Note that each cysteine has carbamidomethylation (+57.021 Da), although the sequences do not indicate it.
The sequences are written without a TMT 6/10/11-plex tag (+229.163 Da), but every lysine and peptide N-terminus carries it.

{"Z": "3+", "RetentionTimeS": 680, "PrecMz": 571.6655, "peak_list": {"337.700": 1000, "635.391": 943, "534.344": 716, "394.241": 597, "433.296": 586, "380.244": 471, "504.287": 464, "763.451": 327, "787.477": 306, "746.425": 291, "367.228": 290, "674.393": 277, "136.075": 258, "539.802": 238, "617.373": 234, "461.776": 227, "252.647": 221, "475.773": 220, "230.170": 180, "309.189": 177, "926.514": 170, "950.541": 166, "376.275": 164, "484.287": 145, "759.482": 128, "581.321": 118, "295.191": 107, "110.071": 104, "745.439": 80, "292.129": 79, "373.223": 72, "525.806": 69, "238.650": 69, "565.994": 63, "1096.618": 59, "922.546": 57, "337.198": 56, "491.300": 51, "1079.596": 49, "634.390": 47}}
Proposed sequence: HHLGLYQTTGK
Conf.: 0.99
Other candidates: none found
Mods: only the fixed ones
Monoisotopic mass: 1711.9775 Da
Precursor error: -1.7 ppm
Share of listed intensity explained: 87%
Backbone bonds with an ion: 10 of 10
Source protein: Small COPII coat GTPase SAR1 (CTHT_0024190, G0S5B2)
Residues: 144-154
Residues the ladder does not order: none
Ion assignments:
ion	m/z
immonium H	110.071
immonium Y	136.075
whole tag	230.170
b2^2	252.647
int(YQ)	292.129
b3^2	309.189
b4^2	337.700
b1	367.228
y5-18^2	373.223
y1	376.275
b5^2	394.241
y2	433.296
b6^2	475.773
b2	504.287
y3	534.344
b7^2	539.802
precursor-17^3	565.994
b8-18^2	581.321
b3	617.373
y4	635.391
b4	674.393
y5-18	745.439
y5-17	746.425
a5	759.482
y5	763.451
b5	787.477
a6	922.546
y6	926.514
b6	950.541
y8-17	1079.596
y8	1096.618

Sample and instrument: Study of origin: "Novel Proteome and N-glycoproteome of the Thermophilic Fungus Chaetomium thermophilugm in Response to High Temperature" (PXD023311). The sample was prepared from Thermochaetoides thermophila. The sample: strain: CGMCC 3.17990; material: mycelium; medium: CCM medium; time: 3 days growth; temperature: 30, 50 and 55 °C mixed in one TMT set; fraction: 3. Protease used: trypsin. MS2 spectra: HCD, acquired on Q Exactive Plus.